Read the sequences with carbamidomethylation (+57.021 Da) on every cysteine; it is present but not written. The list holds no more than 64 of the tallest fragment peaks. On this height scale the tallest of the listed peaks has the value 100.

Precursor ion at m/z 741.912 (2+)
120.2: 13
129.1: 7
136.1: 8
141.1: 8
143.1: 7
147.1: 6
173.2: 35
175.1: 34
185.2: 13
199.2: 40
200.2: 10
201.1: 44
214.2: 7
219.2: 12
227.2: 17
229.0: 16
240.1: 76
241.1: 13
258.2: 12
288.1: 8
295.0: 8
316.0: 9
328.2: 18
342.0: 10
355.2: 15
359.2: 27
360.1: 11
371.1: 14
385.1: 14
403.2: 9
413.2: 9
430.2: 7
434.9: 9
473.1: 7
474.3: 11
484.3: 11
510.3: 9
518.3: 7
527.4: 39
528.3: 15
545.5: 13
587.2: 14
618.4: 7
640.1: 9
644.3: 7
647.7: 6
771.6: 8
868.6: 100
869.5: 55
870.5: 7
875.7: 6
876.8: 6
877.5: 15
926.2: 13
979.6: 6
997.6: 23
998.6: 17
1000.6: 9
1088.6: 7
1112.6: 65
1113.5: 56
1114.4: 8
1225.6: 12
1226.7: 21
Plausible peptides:
- GTVIDEPALIDALR, probability 99%
Calculated monoisotopic mass: 1481.8090 Da; Bonds covered: 9 of 13; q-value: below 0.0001; Measured neutral mass: 1481.809 Da
Labelled peaks: y1 = 175.1; y2 = 288.1; y3 = 359.2; y4 = 474.3; y7 = 771.6; y8 = 868.6; y8(2+) = 434.9; y9 = 997.6; y10 = 1112.6; y11 = 1225.6; b3 = 258.2; b4 = 371.1; y9-18 = 979.6; b2-18 = 141.1; b3-18 = 240.1; y5 or a6 = 587.2; y8+i = 869.5; y9+i = 998.6; y10+i = 1113.5

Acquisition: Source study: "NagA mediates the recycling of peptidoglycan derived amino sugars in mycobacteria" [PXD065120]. The sample material stems from Mycolicibacterium smegmatis. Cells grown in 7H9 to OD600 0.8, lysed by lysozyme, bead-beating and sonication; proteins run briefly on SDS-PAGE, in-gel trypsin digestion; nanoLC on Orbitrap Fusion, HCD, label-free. The sample: material: whole cells; medium: Middlebrook 7H9; time: mid-exponential phase (OD600 0.8); genotype: nagA deletion mutant. The enzyme used for digestion was trypsin. Recorded on Orbitrap Fusion. Expect fragment mass errors of up to 0.5 m/z.